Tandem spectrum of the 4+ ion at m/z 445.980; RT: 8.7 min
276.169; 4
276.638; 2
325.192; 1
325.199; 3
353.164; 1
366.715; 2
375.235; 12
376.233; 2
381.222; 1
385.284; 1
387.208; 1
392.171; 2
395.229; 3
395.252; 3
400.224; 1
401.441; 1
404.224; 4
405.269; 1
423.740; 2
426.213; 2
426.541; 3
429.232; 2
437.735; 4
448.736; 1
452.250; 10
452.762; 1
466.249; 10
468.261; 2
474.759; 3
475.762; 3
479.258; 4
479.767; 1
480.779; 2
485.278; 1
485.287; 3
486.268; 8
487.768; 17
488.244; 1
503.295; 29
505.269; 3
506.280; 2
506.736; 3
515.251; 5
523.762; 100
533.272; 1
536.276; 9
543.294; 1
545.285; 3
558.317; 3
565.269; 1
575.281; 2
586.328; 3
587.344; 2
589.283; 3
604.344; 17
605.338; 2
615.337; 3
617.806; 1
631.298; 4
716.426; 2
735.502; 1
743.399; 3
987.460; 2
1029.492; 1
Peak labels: b10^2 523.762 | y4 503.295 | y5 604.344 | y3 375.235 | b9^2 466.249 | y4-17 486.268 | b10-17^2 515.251 | b12-17^2 631.298 | b8^2 437.735 | b6-17 743.399 | y4-18 485.287 | b5-17 615.337 | b4-17 558.317 | b11^2 589.283 | y5-18 586.328 | b3-17 395.252 | b7-18^2 400.224 | b10-17 1029.492
Possible sequences:
- RRVYGQGGGDMTQTRV 0.90
Monoisotopic mass: 1779.8798 Da
Observed mass: 1779.891 Da
Residues whose order the peaks leave open: R1-G8, T14-V16

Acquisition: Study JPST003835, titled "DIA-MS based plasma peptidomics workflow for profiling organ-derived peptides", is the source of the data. The sample under study is from Mus musculus. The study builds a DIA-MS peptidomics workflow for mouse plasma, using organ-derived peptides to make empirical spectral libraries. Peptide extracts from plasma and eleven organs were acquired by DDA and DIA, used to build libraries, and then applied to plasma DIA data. Experimental condition: material: muscle; extract: endogenous peptide extract. The samples were not digested with a protease. Mass spectrometer used: timsTOF HT.